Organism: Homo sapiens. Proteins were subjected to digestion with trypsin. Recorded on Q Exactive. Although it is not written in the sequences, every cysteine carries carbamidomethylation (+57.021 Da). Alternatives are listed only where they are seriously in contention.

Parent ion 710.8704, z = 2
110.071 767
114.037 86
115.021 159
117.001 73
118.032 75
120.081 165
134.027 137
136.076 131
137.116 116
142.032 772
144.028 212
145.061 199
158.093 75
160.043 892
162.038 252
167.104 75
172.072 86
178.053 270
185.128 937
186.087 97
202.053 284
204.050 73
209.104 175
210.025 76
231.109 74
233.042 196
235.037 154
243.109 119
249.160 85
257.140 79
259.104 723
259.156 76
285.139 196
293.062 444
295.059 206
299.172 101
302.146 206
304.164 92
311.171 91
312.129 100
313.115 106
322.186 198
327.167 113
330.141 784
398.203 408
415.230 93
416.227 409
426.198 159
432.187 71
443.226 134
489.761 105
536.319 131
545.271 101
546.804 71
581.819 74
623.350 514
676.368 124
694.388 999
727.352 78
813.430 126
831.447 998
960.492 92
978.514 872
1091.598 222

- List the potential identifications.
  1. SGNALFHASTLHR[+10.0083] [confident, 99%]

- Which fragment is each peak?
  110.071 = Imm-H | 120.081 = Imm-F | 145.061 = b2 | 158.093 = NA-28 internal | 172.072 = GN internal | 185.128 = y1 | 186.087 = NA internal | 209.104 = HA internal | 231.109 = a3 | 243.109 = GNA internal | 259.104 = b3 | 299.172 = NAL internal | 302.146 = a4 | 312.129 = b4-18 | 313.115 = b4-17 | 322.186 = y2 | 330.141 = b4 | 415.230 = a5 | 416.227 = y7^2+ | 426.198 = b5-17 | 443.226 = b5 | 489.761 = y8^2+ | 536.319 = y4 | 581.819 = y10^2+ | 623.350 = y5 | 694.388 = y6 | 727.352 = b7 | 813.430 = y7-18 | 831.447 = y7 | 978.514 = y8 | 1091.598 = y9

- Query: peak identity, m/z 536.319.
  m/z 536.319 is y4: the last 4 residues (TLHR), charge 1+.

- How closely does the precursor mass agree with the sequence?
  We calculate m/z 710.8696, so the error is +1.1 ppm.

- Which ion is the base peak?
  The m/z 694.388 peak is y6, meaning the last 6 residues (ASTLHR), charge 1+.